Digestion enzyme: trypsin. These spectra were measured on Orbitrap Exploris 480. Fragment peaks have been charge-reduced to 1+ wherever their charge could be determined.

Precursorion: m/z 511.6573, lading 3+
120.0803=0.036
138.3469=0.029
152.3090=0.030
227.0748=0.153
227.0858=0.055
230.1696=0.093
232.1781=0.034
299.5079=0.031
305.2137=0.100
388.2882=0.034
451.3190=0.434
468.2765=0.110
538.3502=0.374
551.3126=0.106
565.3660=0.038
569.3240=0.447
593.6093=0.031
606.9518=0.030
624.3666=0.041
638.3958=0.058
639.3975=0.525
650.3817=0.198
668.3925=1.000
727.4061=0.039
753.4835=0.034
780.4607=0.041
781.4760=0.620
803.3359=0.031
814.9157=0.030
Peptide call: (tmtpro)-YTVLITSK(tmtpro) (confidence 99%)
PTMs: a TMTpro tag on the N-terminus and a TMTpro tag on K8; Cleavages seen: 7 of 7; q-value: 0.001; Measured neutral mass: 1531.950 Da
Peaks accounted for: 305.2137 (cleaved tag), 451.3190 (y1), 468.2765 (b1), 538.3502 (y2), 551.3126 (b2-H2O), 569.3240 (b2), 639.3975 (y3), 650.3817 (b3-H2O), 668.3925 (b3), 753.4835 (a4), 781.4760 (b4)